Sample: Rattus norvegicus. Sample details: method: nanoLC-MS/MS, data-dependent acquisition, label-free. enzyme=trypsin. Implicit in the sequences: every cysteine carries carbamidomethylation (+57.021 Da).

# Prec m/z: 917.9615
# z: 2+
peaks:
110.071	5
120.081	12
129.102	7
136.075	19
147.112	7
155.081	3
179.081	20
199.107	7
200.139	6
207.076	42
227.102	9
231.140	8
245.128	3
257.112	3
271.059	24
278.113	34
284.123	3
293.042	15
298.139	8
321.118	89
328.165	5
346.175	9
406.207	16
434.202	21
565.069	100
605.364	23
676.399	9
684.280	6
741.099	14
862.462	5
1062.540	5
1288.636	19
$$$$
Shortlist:
* [+43.0058]-YNILPEAEGEAPFTLK [good, 85%]
Elemental formula: C84H127N19O27 | Calculated monoisotopic mass: 1833.9149 Da | Mass error: -3.5 ppm | Intensity explained: 60% | Cleavages seen: 9 of 15 | Precursor neutral mass: 1833.908 Da | Order taken from the database: P5-E6, A7-E8, G9-E10, P12-L15
Peaks accounted for: 120.08: immonium F | 129.10: y1-H2O | 136.08: immonium Y | 147.11: y1 | 179.08: a1 | 199.11: int PE-CO | 207.08: b1 | 227.10: int PE | 245.13: int PF | 298.14: int PEA | 321.12: b2 | 328.17: int PFT-H2O | 346.18: int PFT | 406.21: a3 | 434.20: b3 | 605.36: y5 | 676.40: y6 | 862.46: y8 | 1062.54: y10 | 1288.64: y12